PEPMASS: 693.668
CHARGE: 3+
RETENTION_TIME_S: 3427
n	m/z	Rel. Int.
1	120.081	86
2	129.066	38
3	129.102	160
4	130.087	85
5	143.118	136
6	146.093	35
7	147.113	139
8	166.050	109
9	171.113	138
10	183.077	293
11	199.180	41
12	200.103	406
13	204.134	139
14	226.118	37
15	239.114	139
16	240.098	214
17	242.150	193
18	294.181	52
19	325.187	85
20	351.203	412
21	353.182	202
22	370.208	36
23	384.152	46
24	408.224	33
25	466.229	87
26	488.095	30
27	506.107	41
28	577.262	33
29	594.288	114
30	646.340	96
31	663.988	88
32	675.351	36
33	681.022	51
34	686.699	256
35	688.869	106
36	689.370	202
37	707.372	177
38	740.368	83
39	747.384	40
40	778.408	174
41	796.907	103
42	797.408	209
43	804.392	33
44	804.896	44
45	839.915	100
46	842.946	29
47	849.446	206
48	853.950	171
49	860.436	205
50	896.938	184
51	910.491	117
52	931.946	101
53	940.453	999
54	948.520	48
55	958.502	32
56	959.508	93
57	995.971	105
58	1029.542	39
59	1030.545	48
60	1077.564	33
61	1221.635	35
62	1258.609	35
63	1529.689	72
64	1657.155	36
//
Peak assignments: Imm-F at 120.081 | y1-H2O at 129.102 | y1-NH3 at 130.087 | internal VA-CO at 143.118 | y1 at 147.113 | internal VA at 171.113 | b2-NH3 at 183.077 | b2 at 200.103 | internal LQ at 242.150 | y2 at 294.181 | y3 at 351.203 | b4-NH3 at 384.152 | y4 at 466.229 | y5-NH3 at 577.262 | y5 at 594.288 | y6 at 707.372 | y13^2 at 740.368 | y7 at 778.408 | y14^2 at 804.392 | y14^2 M+1 at 804.896 | y15^2 at 839.915 | y8 at 849.446 | y16^2 at 896.938 | y17-NH3^2 at 931.946 | y17^2 at 940.453 | y9 at 948.520 | y18-NH3^2 at 995.971 | y10 at 1077.564
Sequences that fit:
  AQSNAQMRDEVAALQDGFK (confident, 99%)
Mods: none
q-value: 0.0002

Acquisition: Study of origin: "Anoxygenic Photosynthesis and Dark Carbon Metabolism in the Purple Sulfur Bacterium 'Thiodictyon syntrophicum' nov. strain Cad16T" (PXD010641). Sample organism: Candidatus Thiodictyon syntrophicum str. Cad16. Sample conditions: strain: Cad16T; genome: GCA_002813775.1; material: cells from in situ dialysis bag culture; medium: autotrophic Pfennig's medium II; setting: Lake Cadagno chemocline, in situ. For digestion, trypsin was used. Run on Q Exactive, fragmented with HCD.